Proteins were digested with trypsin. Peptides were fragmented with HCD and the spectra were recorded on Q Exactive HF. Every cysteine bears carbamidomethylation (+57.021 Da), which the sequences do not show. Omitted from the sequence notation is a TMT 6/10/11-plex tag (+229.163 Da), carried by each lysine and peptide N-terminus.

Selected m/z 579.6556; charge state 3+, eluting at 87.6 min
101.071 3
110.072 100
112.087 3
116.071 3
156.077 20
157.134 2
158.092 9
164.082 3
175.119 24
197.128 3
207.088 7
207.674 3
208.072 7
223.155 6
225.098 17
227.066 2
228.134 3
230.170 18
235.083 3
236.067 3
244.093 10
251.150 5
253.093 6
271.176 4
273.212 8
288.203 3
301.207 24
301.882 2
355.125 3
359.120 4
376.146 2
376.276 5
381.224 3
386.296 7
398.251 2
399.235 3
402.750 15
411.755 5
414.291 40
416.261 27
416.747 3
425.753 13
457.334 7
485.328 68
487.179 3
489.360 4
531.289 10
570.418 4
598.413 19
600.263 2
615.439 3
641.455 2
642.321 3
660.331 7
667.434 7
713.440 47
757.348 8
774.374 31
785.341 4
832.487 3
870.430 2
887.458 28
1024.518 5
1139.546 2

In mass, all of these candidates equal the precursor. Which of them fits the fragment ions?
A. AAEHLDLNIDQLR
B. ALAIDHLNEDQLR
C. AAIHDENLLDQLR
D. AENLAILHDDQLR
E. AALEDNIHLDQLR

B, namely ALAIDHLNEDQLR. b and y ions matched to peaks: 5 for A, 15 for B, 6 for C, 5 for D and 6 for E.

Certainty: 99%
Peaks accounted for:
immonium Q 101.071
immonium H 110.072
immonium R-NH3 112.087
y1-NH3 158.092
y1 175.119
HL-CO internal 223.155
DH-CO internal 225.098
LN internal 228.134
tag ion 230.170
NE internal 244.093
HL internal 251.150
DH internal 253.093
y2-NH3 271.176
a1 273.212
y2 288.203
b1 301.207
NED internal 359.120
a2 386.296
y3-H2O 398.251
y3-NH3 399.235
b2 414.291
y3 416.261
b6-H2O(2+) 416.747
b6(2+) 425.753
a3 457.334
b3 485.328
NEDQ internal 487.179
y4 531.289
a4 570.418
b4 598.413
y5-H2O 642.321
y5 660.331
b5 713.440
y6-NH3 757.348
y6 774.374
b6-H2O 832.487
y7-NH3 870.430
y7 887.458
y8 1024.518
y9 1139.546